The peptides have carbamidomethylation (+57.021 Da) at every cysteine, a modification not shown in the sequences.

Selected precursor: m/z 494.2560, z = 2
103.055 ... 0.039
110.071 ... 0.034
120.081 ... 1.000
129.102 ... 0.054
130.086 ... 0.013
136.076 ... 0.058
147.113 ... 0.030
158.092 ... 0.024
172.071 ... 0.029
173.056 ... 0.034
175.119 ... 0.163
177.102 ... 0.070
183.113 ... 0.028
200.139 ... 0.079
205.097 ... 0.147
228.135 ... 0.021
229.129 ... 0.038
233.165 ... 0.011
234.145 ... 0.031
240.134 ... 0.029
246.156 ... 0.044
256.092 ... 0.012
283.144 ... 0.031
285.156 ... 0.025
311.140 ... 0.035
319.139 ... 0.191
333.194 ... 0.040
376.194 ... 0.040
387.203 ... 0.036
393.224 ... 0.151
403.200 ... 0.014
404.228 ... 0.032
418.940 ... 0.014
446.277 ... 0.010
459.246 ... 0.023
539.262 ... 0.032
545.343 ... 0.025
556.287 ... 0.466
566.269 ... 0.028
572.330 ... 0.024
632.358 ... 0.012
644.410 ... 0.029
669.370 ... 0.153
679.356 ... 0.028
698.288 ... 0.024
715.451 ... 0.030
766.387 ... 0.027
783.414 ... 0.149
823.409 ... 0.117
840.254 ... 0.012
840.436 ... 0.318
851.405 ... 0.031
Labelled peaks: 175.119 = y1 +R, 246.156 = y2 +A, 393.224 = y3 +F, 556.287 = y4 +Y, 669.370 = y5 +I, 783.414 = y6 +N, 840.436 = y7 +G, 205.097 = b2 +FG, 319.139 = b3 +N, 158.092 = y1-17, 229.129 = y2-17, 376.194 = y3-17, 539.262 = y4-17, 766.387 = y6-17, 823.409 = y7-17, 177.102 = a2, 172.071 = GN internal, 200.139 = NI-28 internal, 228.135 = NI internal, 283.144 = YF-28 internal, 285.156 = GNI internal, 311.140 = YF internal, 120.081 = Imm-F, 136.076 = Imm-Y
Top candidate: FGNIYFAR [high]
Modified residues: none; Molecular formula: C48H66N12O11; Calculated monoisotopic mass: 986.4974 Da; Share of listed intensity explained: 82%; Backbone bonds with an ion: 7 of 7; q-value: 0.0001; Precursor neutral mass: 986.497 Da; Residues whose order the peaks leave open: none

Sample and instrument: Proteolysis: trypsin. The instrument used was Q Exactive.